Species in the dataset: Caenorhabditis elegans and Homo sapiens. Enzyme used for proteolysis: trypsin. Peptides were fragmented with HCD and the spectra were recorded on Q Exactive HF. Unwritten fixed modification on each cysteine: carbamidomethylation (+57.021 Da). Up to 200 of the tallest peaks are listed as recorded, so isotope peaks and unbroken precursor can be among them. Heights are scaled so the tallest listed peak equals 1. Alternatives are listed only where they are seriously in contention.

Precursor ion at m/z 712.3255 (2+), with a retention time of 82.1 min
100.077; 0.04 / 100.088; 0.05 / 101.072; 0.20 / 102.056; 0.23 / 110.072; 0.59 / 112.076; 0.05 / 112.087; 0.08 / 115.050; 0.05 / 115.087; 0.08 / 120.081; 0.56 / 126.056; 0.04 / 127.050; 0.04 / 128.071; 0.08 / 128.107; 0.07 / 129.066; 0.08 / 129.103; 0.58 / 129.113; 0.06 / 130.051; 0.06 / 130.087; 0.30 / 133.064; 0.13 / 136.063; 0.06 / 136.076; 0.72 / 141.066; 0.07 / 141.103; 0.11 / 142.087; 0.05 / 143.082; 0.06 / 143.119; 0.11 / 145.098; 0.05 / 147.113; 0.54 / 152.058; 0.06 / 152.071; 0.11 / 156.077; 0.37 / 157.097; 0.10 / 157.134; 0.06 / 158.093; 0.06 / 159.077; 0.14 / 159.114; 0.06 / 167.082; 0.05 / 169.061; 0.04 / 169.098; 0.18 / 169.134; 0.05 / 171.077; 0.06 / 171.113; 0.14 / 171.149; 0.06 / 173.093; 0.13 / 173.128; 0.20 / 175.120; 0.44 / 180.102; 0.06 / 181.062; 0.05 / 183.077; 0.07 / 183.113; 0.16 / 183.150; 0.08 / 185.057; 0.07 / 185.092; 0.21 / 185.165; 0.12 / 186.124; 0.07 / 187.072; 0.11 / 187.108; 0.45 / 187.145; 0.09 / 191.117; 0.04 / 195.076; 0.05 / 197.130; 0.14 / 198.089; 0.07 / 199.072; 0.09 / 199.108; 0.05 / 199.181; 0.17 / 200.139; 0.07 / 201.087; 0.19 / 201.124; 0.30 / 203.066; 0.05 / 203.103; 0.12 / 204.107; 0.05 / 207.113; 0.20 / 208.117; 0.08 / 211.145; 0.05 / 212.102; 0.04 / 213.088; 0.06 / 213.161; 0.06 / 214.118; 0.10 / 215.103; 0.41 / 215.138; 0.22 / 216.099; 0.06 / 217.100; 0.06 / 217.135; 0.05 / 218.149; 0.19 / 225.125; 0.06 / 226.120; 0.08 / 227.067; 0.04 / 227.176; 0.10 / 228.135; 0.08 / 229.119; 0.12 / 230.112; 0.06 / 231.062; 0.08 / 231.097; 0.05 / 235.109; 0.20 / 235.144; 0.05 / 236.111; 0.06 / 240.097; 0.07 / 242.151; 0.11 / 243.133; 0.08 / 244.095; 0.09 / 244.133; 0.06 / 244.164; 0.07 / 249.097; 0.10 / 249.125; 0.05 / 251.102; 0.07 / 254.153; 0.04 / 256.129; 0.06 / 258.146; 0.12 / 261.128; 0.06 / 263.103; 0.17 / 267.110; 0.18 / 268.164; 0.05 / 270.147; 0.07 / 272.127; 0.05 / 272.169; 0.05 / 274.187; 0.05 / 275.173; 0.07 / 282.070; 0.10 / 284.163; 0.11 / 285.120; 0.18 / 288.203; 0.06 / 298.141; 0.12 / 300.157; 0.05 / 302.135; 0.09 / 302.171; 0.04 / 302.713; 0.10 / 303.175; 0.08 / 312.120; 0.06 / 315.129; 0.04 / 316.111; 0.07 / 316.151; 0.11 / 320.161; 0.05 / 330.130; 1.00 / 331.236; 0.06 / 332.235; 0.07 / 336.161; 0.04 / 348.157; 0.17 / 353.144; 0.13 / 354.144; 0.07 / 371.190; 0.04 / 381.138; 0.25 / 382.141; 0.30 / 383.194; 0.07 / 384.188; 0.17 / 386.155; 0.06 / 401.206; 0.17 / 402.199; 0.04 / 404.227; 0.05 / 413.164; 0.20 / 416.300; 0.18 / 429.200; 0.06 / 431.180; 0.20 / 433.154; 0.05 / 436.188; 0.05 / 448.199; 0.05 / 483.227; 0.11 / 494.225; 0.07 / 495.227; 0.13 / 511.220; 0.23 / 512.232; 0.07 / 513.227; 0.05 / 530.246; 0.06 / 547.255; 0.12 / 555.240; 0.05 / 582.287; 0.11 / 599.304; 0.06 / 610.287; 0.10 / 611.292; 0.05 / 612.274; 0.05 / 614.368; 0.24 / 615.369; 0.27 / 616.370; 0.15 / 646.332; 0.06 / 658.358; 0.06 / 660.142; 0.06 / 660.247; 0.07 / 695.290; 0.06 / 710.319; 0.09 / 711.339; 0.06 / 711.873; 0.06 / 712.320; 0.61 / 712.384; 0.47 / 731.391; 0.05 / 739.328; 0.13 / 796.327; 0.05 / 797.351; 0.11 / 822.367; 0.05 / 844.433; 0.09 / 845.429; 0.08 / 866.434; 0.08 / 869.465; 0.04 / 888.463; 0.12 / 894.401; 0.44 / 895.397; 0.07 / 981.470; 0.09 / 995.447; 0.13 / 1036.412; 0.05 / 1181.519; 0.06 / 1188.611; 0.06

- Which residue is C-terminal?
  Histidine [H].

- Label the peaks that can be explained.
  156.08 is y1, 285.12 is y2, 384.19 is y3, 547.26 is y4, 710.32 is y5, 797.35 is y6, 894.40 is y7, 995.45 is y8, 215.10 is b2, 330.13 is b3, 429.20 is b4, 530.25 is b5, 267.11 is y2-H2O, 312.12 is b3-H2O, 512.23 is b5-H2O, 187.11 is a2, 302.14 is a3, 401.21 is a4, 712.32 is precursor^2, 298.14 is internal-DVT-H2O, 316.15 is internal-DVT, 348.16 is internal-PSY, 431.18 is internal-DDVT, 511.22 is internal-PSYY, 610.29 is internal-PSYYV, 739.33 is internal-PSYYVE, 102.06 is immonium E, 110.07 is immonium H, 136.08 is immonium Y, 611.29 is internal-PSYYV 13C, 895.40 is y7 13C

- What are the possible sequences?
  VDDVTPSYYVEH
Confidence in the match: firm, 99%

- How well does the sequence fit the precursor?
  Theory gives m/z 712.3224; the error is then +4.3 ppm.

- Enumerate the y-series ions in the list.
  y1, y2, y3, y4, y5, y6, y7 and y8.

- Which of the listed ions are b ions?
  b2, b3, b4 and b5.